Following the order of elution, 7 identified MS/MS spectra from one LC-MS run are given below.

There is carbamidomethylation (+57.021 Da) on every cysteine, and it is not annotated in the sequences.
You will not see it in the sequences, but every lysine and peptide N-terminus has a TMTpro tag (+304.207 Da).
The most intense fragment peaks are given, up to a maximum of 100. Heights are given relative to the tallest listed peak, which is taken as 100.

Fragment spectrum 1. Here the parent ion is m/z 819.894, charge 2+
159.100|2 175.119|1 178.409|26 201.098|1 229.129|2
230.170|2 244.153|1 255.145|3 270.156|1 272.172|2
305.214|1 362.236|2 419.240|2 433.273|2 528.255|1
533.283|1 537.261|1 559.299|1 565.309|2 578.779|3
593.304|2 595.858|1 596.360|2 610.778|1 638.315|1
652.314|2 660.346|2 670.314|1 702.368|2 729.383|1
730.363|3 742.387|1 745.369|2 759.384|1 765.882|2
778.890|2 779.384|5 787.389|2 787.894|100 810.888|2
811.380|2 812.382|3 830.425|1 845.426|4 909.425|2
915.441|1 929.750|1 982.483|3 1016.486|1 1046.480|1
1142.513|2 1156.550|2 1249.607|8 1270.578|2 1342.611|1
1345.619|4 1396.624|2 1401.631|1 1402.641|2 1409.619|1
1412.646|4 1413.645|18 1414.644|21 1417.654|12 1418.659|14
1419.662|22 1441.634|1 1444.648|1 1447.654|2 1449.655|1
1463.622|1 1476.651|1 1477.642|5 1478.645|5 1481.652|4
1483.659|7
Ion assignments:
175.12 → y1
272.17 → y2
419.24 → y3
909.43 → y8
1046.48 → y9
362.24 → b1
433.27 → b2
593.30 → b3
730.36 → b4
787.39 → b5
915.44 → b6
1016.49 → b7
537.26 → b8^2
610.78 → b9^2
255.15 → y2-NH3
559.30 → y5-CH4SO
660.35 → y6-CH4SO
845.43 → y8-CH4SO
982.48 → y9-CH4SO
1142.51 → y10-CH4SO
528.26 → b8-H2O^2
1156.55 → b9-CH4SO
1447.65 → b11-NH3
565.31 → a3
702.37 → a4
787.89 → precursor-CH4SO^2
810.89 → precursor-H2O^2
811.38 → precursor-NH3^2
305.21 → whole tag
Top candidate: GACHGQTGM[Oxidation]FPR
Match probability: 0.90
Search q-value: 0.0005

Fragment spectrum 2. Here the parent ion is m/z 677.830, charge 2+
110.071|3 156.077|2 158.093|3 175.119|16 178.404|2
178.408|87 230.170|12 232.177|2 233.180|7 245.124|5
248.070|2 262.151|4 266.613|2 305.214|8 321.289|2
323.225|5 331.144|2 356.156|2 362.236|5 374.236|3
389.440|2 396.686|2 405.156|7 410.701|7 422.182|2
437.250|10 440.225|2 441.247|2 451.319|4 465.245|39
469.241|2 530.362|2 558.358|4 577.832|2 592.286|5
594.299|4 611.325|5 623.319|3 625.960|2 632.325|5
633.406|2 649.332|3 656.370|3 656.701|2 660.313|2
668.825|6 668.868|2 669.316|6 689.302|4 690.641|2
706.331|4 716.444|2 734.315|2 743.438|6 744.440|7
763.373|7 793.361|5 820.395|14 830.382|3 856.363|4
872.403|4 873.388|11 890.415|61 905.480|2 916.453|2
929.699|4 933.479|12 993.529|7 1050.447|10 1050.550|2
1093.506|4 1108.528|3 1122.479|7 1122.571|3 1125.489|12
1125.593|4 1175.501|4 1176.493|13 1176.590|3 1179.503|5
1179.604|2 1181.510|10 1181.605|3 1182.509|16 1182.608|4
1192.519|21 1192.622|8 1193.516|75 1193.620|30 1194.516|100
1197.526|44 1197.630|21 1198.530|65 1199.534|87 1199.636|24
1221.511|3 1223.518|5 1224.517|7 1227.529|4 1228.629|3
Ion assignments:
175.12 → y1
262.15 → y2
422.18 → y3
592.29 → y5
706.33 → y6
793.36 → y7
890.42 → y8
465.25 → b1
649.33 → b3
763.37 → b4
820.40 → b5
933.48 → b6
1093.51 → b7
158.09 → y1-NH3
245.12 → y2-NH3
405.16 → y3-NH3
689.30 → y6-NH3
872.40 → y8-H2O
873.39 → y8-NH3
916.45 → b6-NH3
437.25 → a1
905.48 → a6
668.83 → precursor-H2O^2
669.32 → precursor-NH3^2
331.14 → int(GLC)
356.16 → int(PSNG)
469.24 → int(PSNGL)
305.21 → whole tag
Top candidate: CPSNGLCSR
Match probability: 0.99
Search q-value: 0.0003

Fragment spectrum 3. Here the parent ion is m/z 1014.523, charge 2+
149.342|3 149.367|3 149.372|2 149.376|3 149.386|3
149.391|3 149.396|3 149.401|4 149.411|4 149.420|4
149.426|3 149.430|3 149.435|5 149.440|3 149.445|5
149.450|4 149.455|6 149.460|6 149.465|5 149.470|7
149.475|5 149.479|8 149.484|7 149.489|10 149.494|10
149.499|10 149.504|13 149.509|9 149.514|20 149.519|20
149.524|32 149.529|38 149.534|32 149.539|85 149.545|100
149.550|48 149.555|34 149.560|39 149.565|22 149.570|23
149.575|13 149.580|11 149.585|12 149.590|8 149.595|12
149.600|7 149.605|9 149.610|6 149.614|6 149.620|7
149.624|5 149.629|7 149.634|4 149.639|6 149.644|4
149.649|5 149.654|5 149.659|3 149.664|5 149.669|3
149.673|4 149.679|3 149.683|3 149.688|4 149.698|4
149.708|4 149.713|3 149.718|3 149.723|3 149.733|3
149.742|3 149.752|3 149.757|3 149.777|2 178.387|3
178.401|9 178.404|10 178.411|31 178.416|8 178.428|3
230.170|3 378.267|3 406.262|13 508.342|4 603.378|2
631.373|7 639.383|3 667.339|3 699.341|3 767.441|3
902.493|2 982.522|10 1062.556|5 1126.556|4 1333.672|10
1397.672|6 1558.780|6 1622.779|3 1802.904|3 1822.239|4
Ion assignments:
508.34 → y2
639.38 → y3
767.44 → y4
1126.56 → y7
1397.67 → y10
699.34 → y10^2
1622.78 → y12
406.26 → b1
631.37 → b3
902.49 → b6
1062.56 → y7-CH4SO
1333.67 → y10-CH4SO
667.34 → y10-CH4SO^2
1558.78 → y12-CH4SO
982.52 → b7-NH3
378.27 → a1
603.38 → a3
Top candidate: TPQPSSPM[Oxidation]DQMGK
Match probability: 0.90
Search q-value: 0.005

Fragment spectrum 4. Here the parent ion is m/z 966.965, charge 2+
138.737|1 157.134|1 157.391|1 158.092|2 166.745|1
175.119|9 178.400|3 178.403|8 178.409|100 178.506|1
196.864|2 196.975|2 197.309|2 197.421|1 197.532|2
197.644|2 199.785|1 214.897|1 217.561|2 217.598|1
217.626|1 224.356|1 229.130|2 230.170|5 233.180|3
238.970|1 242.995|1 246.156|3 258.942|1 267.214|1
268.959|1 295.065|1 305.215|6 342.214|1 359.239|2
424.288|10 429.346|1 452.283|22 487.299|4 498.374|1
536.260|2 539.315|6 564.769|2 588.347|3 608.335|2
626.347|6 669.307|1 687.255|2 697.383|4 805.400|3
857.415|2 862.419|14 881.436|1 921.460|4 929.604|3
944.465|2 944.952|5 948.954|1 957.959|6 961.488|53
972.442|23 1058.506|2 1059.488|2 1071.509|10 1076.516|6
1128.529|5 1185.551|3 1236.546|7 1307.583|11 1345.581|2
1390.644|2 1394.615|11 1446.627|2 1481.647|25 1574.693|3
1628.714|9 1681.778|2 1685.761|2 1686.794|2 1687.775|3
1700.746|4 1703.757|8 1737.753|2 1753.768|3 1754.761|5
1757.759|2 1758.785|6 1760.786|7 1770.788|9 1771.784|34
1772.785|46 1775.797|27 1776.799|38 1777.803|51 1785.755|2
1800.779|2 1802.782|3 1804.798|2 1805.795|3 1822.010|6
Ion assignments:
175.12 → y1
246.16 → y2
359.24 → y3
487.30 → y5
588.35 → y6
805.40 → y8
862.42 → y9
961.49 → y10
1076.52 → y11
1236.55 → y12
1307.58 → y13
1394.62 → y14
1481.65 → y15
452.28 → b1
539.32 → b2
626.35 → b3
697.38 → b4
857.42 → b5
972.44 → b6
1071.51 → b7
1128.53 → b8
1185.55 → b9
1345.58 → b10
1446.63 → b11
1574.69 → b13
1687.78 → b14
158.09 → y1-NH3
229.13 → y2-NH3
342.21 → y3-NH3
944.47 → y10-NH3
1058.51 → y11-H2O
1059.49 → y11-NH3
608.34 → b3-H2O
424.29 → a1
957.96 → precursor-H2O^2
305.22 → whole tag
Top candidate: FSSACDVGGCTGALAR
Match probability: 0.99
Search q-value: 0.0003

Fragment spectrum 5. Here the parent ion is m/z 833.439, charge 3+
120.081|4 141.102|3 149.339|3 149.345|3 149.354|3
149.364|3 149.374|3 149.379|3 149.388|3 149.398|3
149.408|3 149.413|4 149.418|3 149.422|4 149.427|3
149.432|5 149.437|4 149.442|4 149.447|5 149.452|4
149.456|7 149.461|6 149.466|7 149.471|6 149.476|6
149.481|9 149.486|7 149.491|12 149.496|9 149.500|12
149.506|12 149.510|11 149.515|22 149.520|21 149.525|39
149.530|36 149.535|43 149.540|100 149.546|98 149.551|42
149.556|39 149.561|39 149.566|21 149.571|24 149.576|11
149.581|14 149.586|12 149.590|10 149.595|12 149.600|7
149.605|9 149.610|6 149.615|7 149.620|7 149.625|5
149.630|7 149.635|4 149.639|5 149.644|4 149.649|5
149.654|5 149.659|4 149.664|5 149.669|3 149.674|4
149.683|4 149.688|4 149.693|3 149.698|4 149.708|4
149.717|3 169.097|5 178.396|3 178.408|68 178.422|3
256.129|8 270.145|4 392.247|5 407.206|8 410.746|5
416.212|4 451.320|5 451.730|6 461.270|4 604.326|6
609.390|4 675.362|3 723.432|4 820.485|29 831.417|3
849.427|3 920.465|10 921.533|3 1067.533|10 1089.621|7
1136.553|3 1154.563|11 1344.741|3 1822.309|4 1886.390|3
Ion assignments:
451.32 → y1
609.39 → y3
723.43 → y4
820.49 → y5
410.75 → y5^2
921.53 → y6
461.27 → y6^2
1089.62 → y8
1344.74 → y11
392.25 → b1
604.33 → b3
675.36 → b4
849.43 → b6
920.47 → b7
1067.53 → b8
1154.56 → b9
831.42 → b6-H2O
1136.55 → b9-H2O
120.08 → imm F
Top candidate: SPDASSAFSPASPATPNGTK
Match probability: 0.90
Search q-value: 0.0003

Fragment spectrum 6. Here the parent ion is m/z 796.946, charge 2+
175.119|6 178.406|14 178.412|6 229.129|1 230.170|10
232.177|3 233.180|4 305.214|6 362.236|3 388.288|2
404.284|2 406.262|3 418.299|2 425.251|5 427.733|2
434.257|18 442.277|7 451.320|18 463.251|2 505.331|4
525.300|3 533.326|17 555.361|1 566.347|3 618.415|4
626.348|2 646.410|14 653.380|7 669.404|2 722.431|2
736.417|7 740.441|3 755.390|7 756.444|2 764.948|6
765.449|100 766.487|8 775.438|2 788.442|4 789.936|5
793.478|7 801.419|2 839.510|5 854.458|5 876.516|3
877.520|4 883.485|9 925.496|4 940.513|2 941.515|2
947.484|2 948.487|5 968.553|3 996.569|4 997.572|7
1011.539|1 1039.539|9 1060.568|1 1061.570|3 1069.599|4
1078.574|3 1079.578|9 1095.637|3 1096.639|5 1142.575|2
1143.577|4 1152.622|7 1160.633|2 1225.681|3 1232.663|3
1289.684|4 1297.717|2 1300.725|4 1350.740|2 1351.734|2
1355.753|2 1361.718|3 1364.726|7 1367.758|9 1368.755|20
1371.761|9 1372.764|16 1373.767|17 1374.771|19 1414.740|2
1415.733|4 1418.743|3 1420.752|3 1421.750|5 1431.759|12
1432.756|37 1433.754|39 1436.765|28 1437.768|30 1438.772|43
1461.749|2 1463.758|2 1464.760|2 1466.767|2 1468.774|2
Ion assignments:
451.32 → y1
566.35 → y2
653.38 → y3
947.48 → y5
1060.57 → y6
434.26 → b1
533.33 → b2
646.41 → b3
793.48 → b4
940.51 → b5
1142.58 → b7
736.42 → y4-CH4SO
883.49 → y5-CH4SO
996.57 → y6-CH4SO
1095.64 → y7-CH4SO
876.52 → b5-CH4SO
1078.57 → b7-CH4SO
406.26 → a1
505.33 → a2
618.42 → a3
764.95 → precursor-CH4SO^2
305.21 → whole tag
Top candidate: EVIFM[Oxidation]SDK
Match probability: 0.90
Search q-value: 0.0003

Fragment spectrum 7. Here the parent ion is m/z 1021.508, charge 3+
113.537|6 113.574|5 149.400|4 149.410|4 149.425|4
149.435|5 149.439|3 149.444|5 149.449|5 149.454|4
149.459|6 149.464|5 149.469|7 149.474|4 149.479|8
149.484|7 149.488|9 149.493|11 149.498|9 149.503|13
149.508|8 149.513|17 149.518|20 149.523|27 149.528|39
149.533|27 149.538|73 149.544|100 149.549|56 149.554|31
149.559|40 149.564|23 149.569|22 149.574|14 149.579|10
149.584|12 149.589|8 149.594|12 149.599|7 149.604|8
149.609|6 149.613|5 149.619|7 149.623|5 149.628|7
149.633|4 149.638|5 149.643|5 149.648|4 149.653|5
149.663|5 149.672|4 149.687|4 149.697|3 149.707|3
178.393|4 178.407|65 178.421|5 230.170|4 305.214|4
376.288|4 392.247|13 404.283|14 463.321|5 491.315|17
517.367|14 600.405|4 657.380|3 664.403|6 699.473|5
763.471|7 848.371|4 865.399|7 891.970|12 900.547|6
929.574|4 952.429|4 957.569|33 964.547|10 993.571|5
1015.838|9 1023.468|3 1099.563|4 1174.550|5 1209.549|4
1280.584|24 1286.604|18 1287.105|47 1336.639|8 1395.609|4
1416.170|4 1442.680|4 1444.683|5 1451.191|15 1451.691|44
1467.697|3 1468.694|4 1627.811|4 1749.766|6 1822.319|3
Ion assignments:
865.40 → y9
952.43 → y10
1023.47 → y11
1209.55 → y12
1280.58 → y13
1395.61 → y14
1749.77 → y17
1286.60 → y25^2
392.25 → b1
491.32 → b2
657.38 → b10^2
891.97 → b14^2
1099.56 → b18^2
848.37 → y9-NH3
463.32 → a2
1015.84 → precursor-NH3^3
305.21 → whole tag
1287.11 → y25^2+i
Top candidate: SVPQSGPTVRPQEDAWASPGAYGMGGR
Match probability: 0.90
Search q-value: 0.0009

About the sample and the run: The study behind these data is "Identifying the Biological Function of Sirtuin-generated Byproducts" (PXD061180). The sample material stems from Homo sapiens. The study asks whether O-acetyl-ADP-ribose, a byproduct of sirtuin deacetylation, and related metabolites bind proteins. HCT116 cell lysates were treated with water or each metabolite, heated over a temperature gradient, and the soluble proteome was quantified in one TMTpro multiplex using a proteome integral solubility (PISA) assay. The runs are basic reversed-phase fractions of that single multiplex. Sample details: strain: HCT116; material: cell lysate; extract: soluble fraction after 48-58 °C heat gradient; multiplexed treatments: water control, O-acetyl-ADP-ribose, ADP-ribose, nicotinamide, NAD, AMP (1 mM each). Protease used: trypsin. Fragmentation: HCD; instrument: Orbitrap Fusion Lumos.